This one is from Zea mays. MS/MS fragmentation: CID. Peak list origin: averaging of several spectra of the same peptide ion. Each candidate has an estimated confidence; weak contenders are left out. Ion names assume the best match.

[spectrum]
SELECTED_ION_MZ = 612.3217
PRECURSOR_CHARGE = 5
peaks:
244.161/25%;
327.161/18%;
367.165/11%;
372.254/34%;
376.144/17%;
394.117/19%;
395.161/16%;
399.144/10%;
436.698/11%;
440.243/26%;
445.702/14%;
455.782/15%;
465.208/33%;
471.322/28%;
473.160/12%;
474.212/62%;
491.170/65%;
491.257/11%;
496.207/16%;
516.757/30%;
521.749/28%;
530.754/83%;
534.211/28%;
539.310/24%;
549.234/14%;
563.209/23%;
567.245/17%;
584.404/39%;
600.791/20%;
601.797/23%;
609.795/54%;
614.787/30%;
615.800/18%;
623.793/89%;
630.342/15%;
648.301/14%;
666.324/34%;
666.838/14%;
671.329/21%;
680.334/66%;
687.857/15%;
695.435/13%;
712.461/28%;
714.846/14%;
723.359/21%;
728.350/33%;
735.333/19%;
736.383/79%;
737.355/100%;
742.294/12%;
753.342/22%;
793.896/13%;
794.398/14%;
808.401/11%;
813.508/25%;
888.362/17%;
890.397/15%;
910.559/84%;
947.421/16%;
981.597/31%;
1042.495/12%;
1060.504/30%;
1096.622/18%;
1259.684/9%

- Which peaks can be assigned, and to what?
  244.161 y2, 372.254 y3, 471.322 y4, 584.404 y5, 712.461 y6, 813.508 y7, 910.559 y8, 455.782 y8^2, 981.597 y9, 1096.622 y10, 1259.684 y11, 630.342 y11^2, 687.857 y12^2, 736.383 y13^2, 491.257 y13^3, 395.161 b4, 496.207 b5, 567.245 b6, 753.342 b8, 890.397 b9, 445.702 b9^2, 947.421 b10, 474.212 b10^2, 1060.504 b11, 530.754 b11^2, 623.793 b12^2, 680.334 b13^2, 737.355 b14^2, 793.896 b15^2, 695.435 y6-NH3, 549.234 b6-H2O, 648.301 b7-H2O, 735.333 b8-H2O, 436.698 b9-H2O^2, 465.208 b10-H2O^2, 1042.495 b11-H2O, 521.749 b11-H2O^2, 614.787 b12-H2O^2, 671.329 b13-H2O^2, 728.350 b14-H2O^2, 367.165 a4, 327.161 int(PTQ), 376.144 int(PDY), 394.117 int(DYD), 440.243 int(PTQL), 491.170 int(PDYD), 539.310 int(PTQLV), 794.398 b15^2 isotope

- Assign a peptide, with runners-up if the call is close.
  EGAHTAVSHGLWLNIPDYDAPTQLVKPK [very high]

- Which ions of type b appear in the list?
  b4, b5, b6, b8, b9, b10, b11, b12, b13, b14 and b15.